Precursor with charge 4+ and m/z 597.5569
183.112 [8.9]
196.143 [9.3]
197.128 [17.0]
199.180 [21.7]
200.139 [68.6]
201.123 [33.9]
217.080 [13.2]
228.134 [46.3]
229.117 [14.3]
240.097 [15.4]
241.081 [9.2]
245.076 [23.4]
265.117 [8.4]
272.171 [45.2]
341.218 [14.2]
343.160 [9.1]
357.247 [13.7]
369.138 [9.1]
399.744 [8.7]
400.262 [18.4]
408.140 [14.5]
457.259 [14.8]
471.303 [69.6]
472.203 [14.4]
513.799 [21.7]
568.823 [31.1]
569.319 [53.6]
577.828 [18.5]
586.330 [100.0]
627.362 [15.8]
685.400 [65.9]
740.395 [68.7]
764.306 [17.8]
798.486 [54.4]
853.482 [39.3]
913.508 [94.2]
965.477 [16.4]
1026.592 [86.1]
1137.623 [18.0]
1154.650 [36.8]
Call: NIDEYEEQLVQLDLVDAKPR (99%)
Theoretical neutral mass: 2386.2016 Da
Mass error: -1.3 ppm
Explained intensity: 81%
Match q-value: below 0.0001
Protein match: cAMP-dependent protein kinase type II regulatory subunit (MEDL_45752, A0A8S3THE1)
Position in protein: 353-372
Precursor neutral mass: 2386.198 Da
Order not fixed by the main ion series: N1-I2, Y5-E6, E7-L9, P19-R20
Identified fragments: 200.139 = a2, 201.123 = int. ID-28, 217.080 = int. DE-28, 228.134 = b2, 229.117 = int. ID, 245.076 = int. DE, 272.171 = y2, 341.218 = int. QLV, 343.160 = b3, 399.744 = y7^2+, 400.262 = y3, 408.140 = int. DEY, 457.259 = y8^2+, 471.303 = y4, 472.203 = b4, 513.799 = y9^2+, 568.823 = y10-18^2+, 569.319 = y10-17^2+, 577.828 = y10^2+, 586.330 = y5, 627.362 = y11^2+, 685.400 = y6, 764.306 = b6, 798.486 = y7, 913.508 = y8, 1026.592 = y9, 1137.623 = y10-17, 1154.650 = y10

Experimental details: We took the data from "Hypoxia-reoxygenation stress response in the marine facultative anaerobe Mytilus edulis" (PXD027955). Sample from Mytilus edulis. Conditions of this sample: material: digestive gland mitochondria; extract: phosphoprotein enrichment; treatment: normoxic control. Proteins were proteolysed with trypsin. These spectra were measured on Q Exactive.